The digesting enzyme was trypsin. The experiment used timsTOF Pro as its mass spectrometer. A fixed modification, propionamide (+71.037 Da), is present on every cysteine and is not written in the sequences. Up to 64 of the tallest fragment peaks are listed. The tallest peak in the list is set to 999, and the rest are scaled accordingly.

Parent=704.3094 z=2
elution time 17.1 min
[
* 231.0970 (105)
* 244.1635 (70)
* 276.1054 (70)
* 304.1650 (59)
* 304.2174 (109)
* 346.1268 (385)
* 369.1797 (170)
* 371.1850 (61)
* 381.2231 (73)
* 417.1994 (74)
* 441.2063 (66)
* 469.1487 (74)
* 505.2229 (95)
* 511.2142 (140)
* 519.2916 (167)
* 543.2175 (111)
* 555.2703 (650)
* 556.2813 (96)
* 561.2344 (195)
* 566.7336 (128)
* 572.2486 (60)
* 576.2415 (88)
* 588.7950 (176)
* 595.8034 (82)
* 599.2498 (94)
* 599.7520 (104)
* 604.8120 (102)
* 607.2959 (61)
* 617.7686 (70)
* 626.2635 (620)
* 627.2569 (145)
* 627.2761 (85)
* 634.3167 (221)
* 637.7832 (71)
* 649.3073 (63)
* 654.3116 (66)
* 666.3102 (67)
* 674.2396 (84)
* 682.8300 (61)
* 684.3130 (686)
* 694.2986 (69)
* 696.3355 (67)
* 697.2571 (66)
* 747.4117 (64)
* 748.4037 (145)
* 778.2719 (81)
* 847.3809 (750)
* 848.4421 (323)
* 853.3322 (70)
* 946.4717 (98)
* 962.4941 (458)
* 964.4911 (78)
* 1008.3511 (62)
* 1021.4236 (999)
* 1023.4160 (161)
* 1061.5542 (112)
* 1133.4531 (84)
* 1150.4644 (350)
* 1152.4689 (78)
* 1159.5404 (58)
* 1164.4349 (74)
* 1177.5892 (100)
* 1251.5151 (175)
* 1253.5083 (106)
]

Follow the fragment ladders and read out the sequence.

The precursor is at m/z 704.3094, its charge is 2+, and its neutral mass is 1406.604 Da.

y series read C-terminus first; origin at water plus a proton (19.018):
y2 244.1635: +225.1457 = maybe K + P; order not shown
y3 381.2231: +137.0596 = H
y4 555.2703: +174.0472 = C(+71.04)
y5 684.3130: +129.0427 = E
y6 847.3809: +163.0679 = Y
y7 1021.4236: +174.0427 = C(+71.04)
y8 1150.4644: +129.0408 = E
y9 1251.5151: +101.0507 = T
MH+ minus the last y ion: 156.10 = maybe R, or G + V; order not shown

Stepping through the b ions from the N-terminus, beginning from a proton (1.007):
b? 561.2344: +560.2271 = an unread stretch
b? 853.3322: +292.0978 = maybe E + Y; order not shown
b? 1164.4349: +311.1027 = maybe C(+71.04) + H; order not shown
Remainder from the last b ion to MH+ minus water: 225.17 = maybe K + P; order not shown

What the steps support is [156.10 Da]TECYECH[225.1457 Da]; they leave the rest open.

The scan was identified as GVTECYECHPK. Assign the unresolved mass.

156.10: GV, 156.090 by calculation
225.1457: PK, 225.148 by calculation
The peptide's calculated mass is 1406.596 Da.

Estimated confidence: 99%
Peak assignments: 231.10 -> internal TE, 244.16 -> y2, 369.18 -> b4-H2O, 381.22 -> y3, 511.21 -> y7²⁺, 543.22 -> b5-H2O, 555.27 -> y4, 561.23 -> b5, 566.73 -> y8-H2O²⁺, 626.26 -> y9²⁺, 666.31 -> y5-H2O, 684.31 -> y5, 847.38 -> y6, 853.33 -> b7, 1021.42 -> y7, 1133.45 -> y8-NH3, 1150.46 -> y8, 1164.43 -> b9, 1251.52 -> y9